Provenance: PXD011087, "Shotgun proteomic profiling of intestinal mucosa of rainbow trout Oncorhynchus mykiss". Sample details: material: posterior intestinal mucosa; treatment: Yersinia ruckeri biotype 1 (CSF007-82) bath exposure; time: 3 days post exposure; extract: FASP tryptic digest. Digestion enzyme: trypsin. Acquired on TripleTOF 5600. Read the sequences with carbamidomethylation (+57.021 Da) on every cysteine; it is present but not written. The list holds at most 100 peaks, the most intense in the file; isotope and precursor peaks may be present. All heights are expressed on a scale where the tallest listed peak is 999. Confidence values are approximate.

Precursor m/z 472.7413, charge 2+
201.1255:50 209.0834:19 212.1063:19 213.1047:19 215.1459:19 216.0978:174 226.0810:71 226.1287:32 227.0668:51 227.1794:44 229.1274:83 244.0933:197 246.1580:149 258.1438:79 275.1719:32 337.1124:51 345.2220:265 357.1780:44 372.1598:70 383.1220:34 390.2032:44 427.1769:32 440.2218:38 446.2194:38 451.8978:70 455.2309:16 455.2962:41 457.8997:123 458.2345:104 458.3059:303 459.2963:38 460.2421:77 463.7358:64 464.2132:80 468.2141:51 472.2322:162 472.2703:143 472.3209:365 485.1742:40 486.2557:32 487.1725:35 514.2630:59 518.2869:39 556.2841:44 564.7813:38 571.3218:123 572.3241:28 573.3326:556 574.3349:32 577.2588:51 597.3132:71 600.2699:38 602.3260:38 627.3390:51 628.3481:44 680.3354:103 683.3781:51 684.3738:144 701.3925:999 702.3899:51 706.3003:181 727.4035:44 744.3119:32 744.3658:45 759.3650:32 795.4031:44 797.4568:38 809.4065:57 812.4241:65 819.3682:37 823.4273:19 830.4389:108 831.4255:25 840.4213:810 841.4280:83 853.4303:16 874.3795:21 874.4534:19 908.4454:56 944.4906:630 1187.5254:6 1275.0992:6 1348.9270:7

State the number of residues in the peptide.
Its length is 8 residues.

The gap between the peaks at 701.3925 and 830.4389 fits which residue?
Gap: 129.0464 | Match: glutamate (E) | Residue mass: 129.0426

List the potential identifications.
1. NEQDIVAR (near certain)

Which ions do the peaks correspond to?
246.16 = y2 | 345.22 = y3 | 458.31 = y4 | 573.33 = y5 | 701.39 = y6 | 830.44 = y7 | 244.09 = b2 | 487.17 = b4 | 600.27 = b5 | 229.13 = y2-NH3 | 683.38 = y6-H2O | 684.37 = y6-NH3 | 812.42 = y7-H2O | 226.08 = b2-H2O | 227.07 = b2-NH3 | 216.10 = a2 | 463.74 = p-H2O(2+) | 357.18 = internal QDI | 574.33 = y5 13C | 702.39 = y6 13C

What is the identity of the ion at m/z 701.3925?
m/z 701.3925, ion y6, the last 6 residues (QDIVAR), charge 1+.

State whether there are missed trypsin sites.
The peptide contains none.